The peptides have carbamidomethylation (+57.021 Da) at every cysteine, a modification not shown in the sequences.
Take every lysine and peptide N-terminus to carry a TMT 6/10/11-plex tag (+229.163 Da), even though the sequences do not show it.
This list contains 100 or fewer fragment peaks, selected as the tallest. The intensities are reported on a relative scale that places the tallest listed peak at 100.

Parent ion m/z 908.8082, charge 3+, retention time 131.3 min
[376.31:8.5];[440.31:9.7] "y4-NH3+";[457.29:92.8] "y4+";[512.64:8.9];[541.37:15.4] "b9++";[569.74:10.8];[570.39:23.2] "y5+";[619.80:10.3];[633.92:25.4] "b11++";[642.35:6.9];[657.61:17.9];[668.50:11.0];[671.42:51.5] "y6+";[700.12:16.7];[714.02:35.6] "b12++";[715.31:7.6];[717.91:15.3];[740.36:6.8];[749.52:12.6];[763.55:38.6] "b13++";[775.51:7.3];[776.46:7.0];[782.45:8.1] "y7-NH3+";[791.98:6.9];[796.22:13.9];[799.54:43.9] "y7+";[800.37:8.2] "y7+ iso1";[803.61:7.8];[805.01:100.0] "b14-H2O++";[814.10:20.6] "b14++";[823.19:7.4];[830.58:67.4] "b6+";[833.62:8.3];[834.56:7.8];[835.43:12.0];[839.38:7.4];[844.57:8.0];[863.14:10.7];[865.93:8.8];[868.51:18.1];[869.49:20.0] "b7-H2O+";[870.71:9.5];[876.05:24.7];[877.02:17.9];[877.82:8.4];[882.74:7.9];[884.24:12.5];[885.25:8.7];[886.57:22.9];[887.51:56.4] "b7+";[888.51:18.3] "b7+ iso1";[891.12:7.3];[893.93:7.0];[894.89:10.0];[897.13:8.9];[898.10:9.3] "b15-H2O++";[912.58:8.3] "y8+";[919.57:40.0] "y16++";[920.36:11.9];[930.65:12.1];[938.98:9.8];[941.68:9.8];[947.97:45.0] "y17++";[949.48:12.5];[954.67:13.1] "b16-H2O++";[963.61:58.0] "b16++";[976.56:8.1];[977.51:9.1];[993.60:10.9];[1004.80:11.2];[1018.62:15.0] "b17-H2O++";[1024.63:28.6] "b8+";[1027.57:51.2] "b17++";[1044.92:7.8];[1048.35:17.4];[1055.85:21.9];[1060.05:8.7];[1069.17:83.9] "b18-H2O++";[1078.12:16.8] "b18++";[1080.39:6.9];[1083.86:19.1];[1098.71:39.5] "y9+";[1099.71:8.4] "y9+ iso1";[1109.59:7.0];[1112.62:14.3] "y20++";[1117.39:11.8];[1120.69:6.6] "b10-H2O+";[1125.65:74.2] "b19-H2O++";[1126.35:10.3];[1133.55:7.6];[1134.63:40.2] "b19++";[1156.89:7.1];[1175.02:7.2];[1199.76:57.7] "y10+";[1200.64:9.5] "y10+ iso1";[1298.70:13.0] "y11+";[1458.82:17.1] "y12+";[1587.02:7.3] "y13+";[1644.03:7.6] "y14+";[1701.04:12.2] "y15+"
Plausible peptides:
* AVTTLDGHGGQCVTWLQTLPQGR (0.99)
PTMs: only the fixed ones | Mass error: +0.4 ppm | Intensity explained: 67% | Bonds covered: 15 of 22 | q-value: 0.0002 | From protein: Guanine nucleotide-binding protein subunit beta-like protein 1 (GNB1L, Q9BYB4) | Location: 59-81 | Neutral mass: 2723.403 Da | Order taken from the database: A1-T3, T4-D6, P20-R23

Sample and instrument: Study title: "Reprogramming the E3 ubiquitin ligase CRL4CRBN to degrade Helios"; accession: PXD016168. Sample species: Homo sapiens. Conditions of this sample: run type: fraction series; strain: Jurkat; material: cells; health: T-cell acute lymphoblastic leukemia cell line; time: 4 hours; tmt channels: vehicle (DMSO) x3, ALV1 1 µM, ALV2 1 µM; fraction: 16. Digestion protease: trypsin. The spectra come from Orbitrap Fusion Lumos, and fragmentation was by CID. Fragments were measured at unit resolution, so match them within 0.5 m/z.